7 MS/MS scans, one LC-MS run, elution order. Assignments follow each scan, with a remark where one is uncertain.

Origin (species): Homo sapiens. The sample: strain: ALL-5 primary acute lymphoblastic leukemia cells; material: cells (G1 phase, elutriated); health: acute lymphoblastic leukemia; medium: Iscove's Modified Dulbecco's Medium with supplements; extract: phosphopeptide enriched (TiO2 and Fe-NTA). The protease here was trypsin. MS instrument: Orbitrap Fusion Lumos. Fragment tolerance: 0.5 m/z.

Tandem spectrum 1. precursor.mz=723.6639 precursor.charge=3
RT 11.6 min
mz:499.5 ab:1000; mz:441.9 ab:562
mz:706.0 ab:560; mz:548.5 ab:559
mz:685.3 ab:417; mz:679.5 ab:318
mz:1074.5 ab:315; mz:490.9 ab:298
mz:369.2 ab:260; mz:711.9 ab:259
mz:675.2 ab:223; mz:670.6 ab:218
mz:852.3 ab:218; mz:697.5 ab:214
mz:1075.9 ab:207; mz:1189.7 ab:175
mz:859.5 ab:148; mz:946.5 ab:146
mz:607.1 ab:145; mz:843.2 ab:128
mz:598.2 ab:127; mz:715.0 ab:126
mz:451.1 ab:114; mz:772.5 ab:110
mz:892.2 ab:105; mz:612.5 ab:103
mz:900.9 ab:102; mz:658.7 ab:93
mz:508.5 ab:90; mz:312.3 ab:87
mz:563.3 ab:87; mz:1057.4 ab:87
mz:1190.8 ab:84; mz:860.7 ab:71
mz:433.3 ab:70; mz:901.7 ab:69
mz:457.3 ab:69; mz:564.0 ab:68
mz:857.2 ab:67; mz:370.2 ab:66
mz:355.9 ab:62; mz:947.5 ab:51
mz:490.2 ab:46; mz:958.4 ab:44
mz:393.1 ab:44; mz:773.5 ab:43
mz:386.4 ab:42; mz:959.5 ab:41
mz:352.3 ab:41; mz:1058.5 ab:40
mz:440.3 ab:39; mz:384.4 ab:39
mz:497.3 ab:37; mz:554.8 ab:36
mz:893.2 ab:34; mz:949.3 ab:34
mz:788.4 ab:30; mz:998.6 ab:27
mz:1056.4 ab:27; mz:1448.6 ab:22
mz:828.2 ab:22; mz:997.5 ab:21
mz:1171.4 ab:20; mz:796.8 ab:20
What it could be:
1. [+229.1629]-RAPS[+79.9663]SGDDQSSSSTQPPR: highly likely
2. [+229.1629]-RAPSS[+79.9663]GDDQSSSSTQPPR: less likely
The peaks do not settle the modification site.
Precursor error: +0.0 ppm | From protein: Chromatin remodeling regulator CECR2 (CECR2, Q9BXF3) | Protein positions: 602-619 | Taxon: Homo sapiens | Order not fixed by the main ion series: P3-S4, S5-G6, P16-R18
Fragment ions (top candidate): 369.2 [y3], 497.3 [y4], 598.2 [y5], 685.3 [y6], 772.5 [y7], 859.5 [y8], 946.5 [y9], 1074.5 [y10], 1189.7 [y11], 1448.6 [y14], 386.4 [b1], 457.3 [b2], 433.3 [b6²⁺], 490.9 [b7²⁺], 548.5 [b8²⁺], 612.5 [b9²⁺], 1057.4 [y10-NH3], 440.3 [b2-NH3], 312.3 [b4-H3PO4²⁺], 355.9 [b5-H3PO4²⁺], 384.4 [b6-H3PO4²⁺], 441.9 [b7-H3PO4²⁺], 997.5 [b8-H3PO4], 499.5 [b8-H3PO4²⁺], 563.3 [b9-H3PO4²⁺], 607.1 [b10-H3PO4²⁺], 852.3 [b15-H3PO4²⁺], 892.2 [b15-H2O²⁺ or y17²⁺], 900.9 [b15²⁺ or b16-H3PO4²⁺], 370.2 [y3 isotope], 773.5 [y7 isotope], 860.7 [y8 isotope], 947.5 [y9 isotope], 1058.5 [y10-NH3 isotope], 1190.8 [y11 isotope]

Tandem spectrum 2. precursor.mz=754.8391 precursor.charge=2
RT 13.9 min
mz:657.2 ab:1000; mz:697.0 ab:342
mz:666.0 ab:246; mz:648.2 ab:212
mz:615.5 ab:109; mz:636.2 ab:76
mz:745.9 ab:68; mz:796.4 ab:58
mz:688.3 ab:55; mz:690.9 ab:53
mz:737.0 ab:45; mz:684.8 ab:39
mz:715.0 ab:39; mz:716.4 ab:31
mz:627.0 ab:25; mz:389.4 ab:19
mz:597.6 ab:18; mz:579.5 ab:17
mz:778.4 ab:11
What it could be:
1. [+229.1629]-SS[+79.9663]RSS[+79.9663]PELTR: less likely
2. [+229.1629]-S[+79.9663]SRSS[+79.9663]PELTR: less likely
3. [+229.1629]-SSRS[+79.9663]S[+79.9663]PELTR: less likely
The peaks do not settle the modification site.
Fragment ions (top candidate): 615.5 [y5], 796.4 [b5-H3PO4], 745.9 [precursor-H2O²⁺]

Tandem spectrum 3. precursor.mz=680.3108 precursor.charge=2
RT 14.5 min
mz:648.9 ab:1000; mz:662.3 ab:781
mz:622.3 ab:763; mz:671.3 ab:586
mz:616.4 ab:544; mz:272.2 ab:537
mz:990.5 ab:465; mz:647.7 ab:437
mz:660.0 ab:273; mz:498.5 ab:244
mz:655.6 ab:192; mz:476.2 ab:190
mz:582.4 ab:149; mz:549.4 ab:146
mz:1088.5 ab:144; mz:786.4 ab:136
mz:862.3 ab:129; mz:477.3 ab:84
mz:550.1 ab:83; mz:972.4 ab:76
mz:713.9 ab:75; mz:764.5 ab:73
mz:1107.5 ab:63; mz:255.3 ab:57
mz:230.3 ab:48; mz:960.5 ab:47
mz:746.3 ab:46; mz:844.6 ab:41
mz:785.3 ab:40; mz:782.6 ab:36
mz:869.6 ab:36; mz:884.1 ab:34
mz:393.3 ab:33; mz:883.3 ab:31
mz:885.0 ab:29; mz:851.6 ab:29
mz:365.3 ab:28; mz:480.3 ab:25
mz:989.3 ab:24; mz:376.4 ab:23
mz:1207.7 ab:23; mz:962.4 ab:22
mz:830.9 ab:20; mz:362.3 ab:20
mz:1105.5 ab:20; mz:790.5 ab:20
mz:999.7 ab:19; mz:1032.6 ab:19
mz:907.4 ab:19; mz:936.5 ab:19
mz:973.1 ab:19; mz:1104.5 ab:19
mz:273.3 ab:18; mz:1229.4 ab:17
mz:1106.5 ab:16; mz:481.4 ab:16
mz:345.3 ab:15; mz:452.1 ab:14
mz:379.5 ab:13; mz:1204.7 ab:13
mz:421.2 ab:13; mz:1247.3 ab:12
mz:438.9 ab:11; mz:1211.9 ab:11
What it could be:
1. [+229.1629]-YSS[+79.9663]SQPEPR: more likely than not
2. [+229.1629]-YSSS[+79.9663]QPEPR: less likely
The peaks do not settle the modification site.
From protein: Serine/threonine-protein kinase Chk1 (CHEK1, O14757) | Protein positions: 314-322 | Taxon: Homo sapiens
Fragment ions (top candidate): 272.2 [y2], 393.3 [b1], 862.3 [b5], 1088.5 [b7], 255.3 [y2-NH3], 869.6 [y8-H3PO4], 549.4 [b3-H3PO4], 764.5 [b5-H3PO4], 990.5 [b7-H3PO4], 365.3 [a1], 671.3 [precursor-H2O²⁺]

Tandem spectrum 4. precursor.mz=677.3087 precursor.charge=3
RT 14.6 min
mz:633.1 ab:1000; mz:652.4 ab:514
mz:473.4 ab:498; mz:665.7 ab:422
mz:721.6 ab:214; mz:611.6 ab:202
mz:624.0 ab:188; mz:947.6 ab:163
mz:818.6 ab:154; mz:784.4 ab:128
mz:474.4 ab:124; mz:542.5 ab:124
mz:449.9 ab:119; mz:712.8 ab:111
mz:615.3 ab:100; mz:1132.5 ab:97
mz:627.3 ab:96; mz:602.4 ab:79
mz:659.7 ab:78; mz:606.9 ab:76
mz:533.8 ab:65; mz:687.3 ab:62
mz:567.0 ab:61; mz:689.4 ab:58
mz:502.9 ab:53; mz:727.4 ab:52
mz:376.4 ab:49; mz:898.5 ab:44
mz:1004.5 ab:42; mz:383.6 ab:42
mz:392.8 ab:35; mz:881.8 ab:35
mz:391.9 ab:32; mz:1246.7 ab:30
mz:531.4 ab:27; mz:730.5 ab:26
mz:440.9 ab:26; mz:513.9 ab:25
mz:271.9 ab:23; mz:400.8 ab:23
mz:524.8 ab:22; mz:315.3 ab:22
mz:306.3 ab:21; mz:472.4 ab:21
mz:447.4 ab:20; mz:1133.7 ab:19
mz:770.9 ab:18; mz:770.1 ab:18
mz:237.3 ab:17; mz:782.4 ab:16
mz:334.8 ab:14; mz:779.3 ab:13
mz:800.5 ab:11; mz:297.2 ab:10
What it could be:
1. [+229.1629]-GDEASEEGQNGSS[+79.9663]PK[+229.1629]: highly likely
2. [+229.1629]-GDEASEEGQNGS[+79.9663]SPK[+229.1629]: less likely
The peaks do not settle the modification site.
Precursor error: -0.0 ppm | From protein: Alpha-adducin (ADD1, P35611) | Protein positions: 453-467 | Taxon: Homo sapiens | Order not fixed by the main ion series: G1-E3, S12-S13
Fragment ions (top candidate): 376.4 [y1], 473.4 [y2], 727.4 [y4], 784.4 [y5], 392.8 [y5²⁺], 898.5 [y6], 449.9 [y6²⁺], 513.9 [y7²⁺], 606.9 [y9²⁺], 531.4 [b3], 602.4 [b4], 689.4 [b5], 818.6 [b6], 947.6 [b7], 1004.5 [b8], 502.9 [b8²⁺], 1132.5 [b9], 567.0 [b9²⁺], 1246.7 [b10], 624.0 [b10²⁺], 652.4 [b11²⁺], 271.9 [y3-H3PO4²⁺], 315.3 [y4-H3PO4²⁺], 400.8 [y6-H3PO4²⁺], 665.7 [y11-H3PO4²⁺], 730.5 [b13-H3PO4²⁺], 542.5 [y8²⁺ or y3-H3PO4]

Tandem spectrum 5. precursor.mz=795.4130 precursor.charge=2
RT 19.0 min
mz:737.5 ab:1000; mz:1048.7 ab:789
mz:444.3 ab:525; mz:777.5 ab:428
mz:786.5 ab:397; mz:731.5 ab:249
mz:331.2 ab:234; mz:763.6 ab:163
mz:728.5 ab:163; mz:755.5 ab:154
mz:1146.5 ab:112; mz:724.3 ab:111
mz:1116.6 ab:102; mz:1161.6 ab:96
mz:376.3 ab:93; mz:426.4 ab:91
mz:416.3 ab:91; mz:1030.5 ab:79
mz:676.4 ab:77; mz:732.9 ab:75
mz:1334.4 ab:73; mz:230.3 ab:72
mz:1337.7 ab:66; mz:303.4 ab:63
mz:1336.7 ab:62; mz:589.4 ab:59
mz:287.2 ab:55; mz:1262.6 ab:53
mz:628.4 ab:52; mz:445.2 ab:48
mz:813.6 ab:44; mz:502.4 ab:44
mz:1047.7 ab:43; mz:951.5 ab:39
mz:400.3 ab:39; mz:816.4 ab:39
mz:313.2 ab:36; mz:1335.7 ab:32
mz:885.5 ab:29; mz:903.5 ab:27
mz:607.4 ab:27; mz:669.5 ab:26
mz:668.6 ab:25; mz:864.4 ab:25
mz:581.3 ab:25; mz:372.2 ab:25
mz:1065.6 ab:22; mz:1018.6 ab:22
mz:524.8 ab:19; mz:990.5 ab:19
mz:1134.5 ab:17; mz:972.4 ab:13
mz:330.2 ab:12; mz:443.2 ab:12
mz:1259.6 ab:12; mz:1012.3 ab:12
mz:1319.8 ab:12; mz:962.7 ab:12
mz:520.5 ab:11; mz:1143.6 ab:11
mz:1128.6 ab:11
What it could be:
1. [+229.1629]-TLPSTSSSGS[+79.9663]K[+229.1629]: highly likely
Precursor error: -0.0 ppm | From protein: Nuclear factor 1 C-type (NFIC, P08651) | Protein positions: 270-280 | Taxon: Homo sapiens | Order not fixed by the main ion series: P3-S4, T5-S6
Fragment ions: 376.3 [y1], 1146.5 [y9], 331.2 [b1], 444.3 [b2], 628.4 [b4], 816.4 [b6], 903.5 [b7], 990.5 [b8], 1047.7 [b9], 502.4 [y3-H3PO4], 589.4 [y4-H3PO4], 676.4 [y5-H3PO4], 763.6 [y6-H3PO4], 864.4 [y7-H3PO4], 951.5 [y8-H3PO4], 1048.7 [y9-H3PO4], 1161.6 [y10-H3PO4], 581.3 [y10-H3PO4²⁺], 426.4 [b2-H2O], 885.5 [b7-H2O], 1116.6 [b10-H3PO4], 303.4 [a1], 416.3 [a2], 786.5 [precursor-H2O²⁺]

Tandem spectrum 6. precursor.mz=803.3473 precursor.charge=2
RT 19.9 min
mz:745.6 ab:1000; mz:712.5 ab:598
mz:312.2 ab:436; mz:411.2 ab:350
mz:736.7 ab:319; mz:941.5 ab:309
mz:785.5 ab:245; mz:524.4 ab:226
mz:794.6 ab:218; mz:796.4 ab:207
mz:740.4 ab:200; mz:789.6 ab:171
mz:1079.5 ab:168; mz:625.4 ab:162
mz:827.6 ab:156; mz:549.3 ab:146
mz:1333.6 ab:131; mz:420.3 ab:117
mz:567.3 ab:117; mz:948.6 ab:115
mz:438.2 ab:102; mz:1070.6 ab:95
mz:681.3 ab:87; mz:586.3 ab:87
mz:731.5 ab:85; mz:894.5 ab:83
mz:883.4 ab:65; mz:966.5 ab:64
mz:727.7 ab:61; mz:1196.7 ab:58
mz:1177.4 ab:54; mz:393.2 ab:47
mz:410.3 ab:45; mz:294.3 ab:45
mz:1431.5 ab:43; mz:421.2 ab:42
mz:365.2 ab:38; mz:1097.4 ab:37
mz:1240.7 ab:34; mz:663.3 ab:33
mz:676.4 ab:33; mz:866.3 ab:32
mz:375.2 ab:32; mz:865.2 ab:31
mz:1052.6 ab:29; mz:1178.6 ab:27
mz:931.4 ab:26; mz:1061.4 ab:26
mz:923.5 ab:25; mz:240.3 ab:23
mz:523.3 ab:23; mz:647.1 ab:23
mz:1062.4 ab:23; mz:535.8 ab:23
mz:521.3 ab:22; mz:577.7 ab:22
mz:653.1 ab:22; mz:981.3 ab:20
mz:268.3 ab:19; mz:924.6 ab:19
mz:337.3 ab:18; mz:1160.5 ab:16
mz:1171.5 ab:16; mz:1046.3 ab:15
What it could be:
1. [+229.1629]-GAAAT[+79.9663]TTT[+79.9663]TEHR: more likely than not
2. [+229.1629]-GAAAT[+79.9663]TTTT[+79.9663]EHR: less likely
The peaks do not settle the modification site.
From protein: Serine/threonine-protein kinase WNK1 (WNK1, Q9H4A3) | Protein positions: 67-78 | Taxon: Homo sapiens
Fragment ions (top candidate): 312.2 [y2], 1177.4 [y9], 681.3 [b5], 883.4 [b7], 1431.5 [b11], 524.4 [y4-H2O], 625.4 [y5-H3PO4], 827.6 [y7-H3PO4], 1079.5 [y9-H3PO4], 1160.5 [y9-NH3], 411.2 [b3-H2O], 663.3 [b5-H2O], 785.5 [b7-H3PO4], 966.5 [b8-H3PO4], 1196.7 [b10-H3PO4], 1333.6 [b11-H3PO4], 794.6 [precursor-H2O²⁺], 1178.6 [y9 isotope]

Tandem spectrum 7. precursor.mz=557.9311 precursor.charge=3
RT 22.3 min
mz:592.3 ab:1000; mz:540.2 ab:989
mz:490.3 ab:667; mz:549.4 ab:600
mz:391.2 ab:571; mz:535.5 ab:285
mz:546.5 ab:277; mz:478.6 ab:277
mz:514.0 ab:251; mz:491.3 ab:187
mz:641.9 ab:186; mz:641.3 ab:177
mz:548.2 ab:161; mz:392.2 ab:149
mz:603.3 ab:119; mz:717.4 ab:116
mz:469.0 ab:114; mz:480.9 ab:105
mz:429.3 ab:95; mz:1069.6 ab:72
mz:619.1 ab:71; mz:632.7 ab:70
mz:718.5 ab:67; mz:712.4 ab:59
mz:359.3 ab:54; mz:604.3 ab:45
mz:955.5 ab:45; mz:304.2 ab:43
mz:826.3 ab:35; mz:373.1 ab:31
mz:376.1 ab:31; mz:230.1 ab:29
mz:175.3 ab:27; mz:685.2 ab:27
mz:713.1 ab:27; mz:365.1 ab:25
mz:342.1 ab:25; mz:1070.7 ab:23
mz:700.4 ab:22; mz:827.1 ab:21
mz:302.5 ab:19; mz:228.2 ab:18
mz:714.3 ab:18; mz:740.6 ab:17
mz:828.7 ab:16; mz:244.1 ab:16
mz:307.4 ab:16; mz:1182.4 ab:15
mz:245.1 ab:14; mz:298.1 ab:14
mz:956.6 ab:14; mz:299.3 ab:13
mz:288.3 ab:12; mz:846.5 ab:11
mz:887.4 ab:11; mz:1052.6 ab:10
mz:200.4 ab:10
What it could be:
1. [+229.1629]-SS[+79.9663]IDNENLVSER: more likely than not
2. [+229.1629]-S[+79.9663]SIDNENLVSER: less likely
The peaks do not settle the modification site.
From protein: A-kinase anchor protein 9 (AKAP9, Q99996) | Protein positions: 1641-1652 | Taxon: Homo sapiens
Fragment ions (top candidate): 175.3 [y1], 304.2 [y2], 391.2 [y3], 490.3 [y4], 603.3 [y5], 717.4 [y6], 359.3 [y6²⁺], 846.5 [y7], 480.9 [y8²⁺], 712.4 [b4], 826.3 [b5], 955.5 [b6], 478.6 [b6²⁺], 1069.6 [b7], 535.5 [b7²⁺], 641.3 [b9²⁺], 373.1 [y3-H2O], 429.3 [b6-H3PO4²⁺], 592.3 [b8²⁺ or b9-H3PO4²⁺], 392.2 [y3 isotope], 491.3 [y4 isotope], 604.3 [y5 isotope], 718.5 [y6 isotope], 956.6 [b6 isotope], 1070.7 [b7 isotope]